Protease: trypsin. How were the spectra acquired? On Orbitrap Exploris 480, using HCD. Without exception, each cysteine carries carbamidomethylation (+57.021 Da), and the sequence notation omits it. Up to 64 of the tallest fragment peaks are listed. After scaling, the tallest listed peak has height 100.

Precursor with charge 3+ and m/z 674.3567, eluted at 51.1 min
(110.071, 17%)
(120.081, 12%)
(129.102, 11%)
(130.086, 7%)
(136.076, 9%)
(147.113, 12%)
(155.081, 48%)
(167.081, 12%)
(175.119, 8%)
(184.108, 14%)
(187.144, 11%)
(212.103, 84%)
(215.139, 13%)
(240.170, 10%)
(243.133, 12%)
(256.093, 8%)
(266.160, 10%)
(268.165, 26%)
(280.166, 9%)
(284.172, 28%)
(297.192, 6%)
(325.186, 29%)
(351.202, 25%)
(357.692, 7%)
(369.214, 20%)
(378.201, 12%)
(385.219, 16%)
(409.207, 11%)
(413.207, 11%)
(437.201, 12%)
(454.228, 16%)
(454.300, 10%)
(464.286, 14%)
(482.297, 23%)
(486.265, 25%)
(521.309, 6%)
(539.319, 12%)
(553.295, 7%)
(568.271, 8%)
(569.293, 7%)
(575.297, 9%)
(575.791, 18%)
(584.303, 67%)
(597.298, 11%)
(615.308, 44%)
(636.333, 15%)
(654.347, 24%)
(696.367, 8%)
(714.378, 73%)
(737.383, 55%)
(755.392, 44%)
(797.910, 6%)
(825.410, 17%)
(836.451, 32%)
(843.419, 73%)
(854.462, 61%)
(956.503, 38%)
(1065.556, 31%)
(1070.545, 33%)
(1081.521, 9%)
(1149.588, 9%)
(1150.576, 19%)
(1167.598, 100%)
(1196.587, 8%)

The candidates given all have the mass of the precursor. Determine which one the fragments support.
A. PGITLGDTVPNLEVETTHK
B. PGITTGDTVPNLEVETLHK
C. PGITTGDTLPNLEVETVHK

A; PGITLGDTVPNLEVETTHK. Matching the b and y ions to the spectrum gives 21 for A, 5 for B and 5 for C.

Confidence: 0.99
Annotation:
y1: 147.11
y2: 284.17
y3: 385.22
y4: 486.27
y5: 615.31
y6: 714.38
y6²⁺: 357.69
y7: 843.42
y8: 956.50
y9: 1070.55
y10: 1167.60
y10²⁺: 584.30
b2: 155.08
b3: 268.17
b4: 369.21
b5: 482.30
b6: 539.32
b7: 654.35
b8: 755.39
b9: 854.46
b11: 1065.56
y1-H2O: 129.10
y1-NH3: 130.09
y2-H2O: 266.16
y3-H2O²⁺: 184.11
y5-H2O: 597.30
y6-H2O: 696.37
y7-H2O: 825.41
y7-H2O²⁺: 413.21
y10-H2O: 1149.59
y10-NH3: 1150.58
y10-H2O²⁺: 575.30
y10-NH3²⁺: 575.79
b4-H2O: 351.20
b5-H2O: 464.29
b6-H2O: 521.31
b7-H2O: 636.33
b8-H2O: 737.38
b9-H2O: 836.45
a3: 240.17
a5: 454.30
internal IT-CO: 187.14
internal PN: 212.10
internal IT: 215.14
internal LE: 243.13
internal PNL: 325.19
internal PNLE: 454.23
internal PNLEV: 553.30
immonium H: 110.07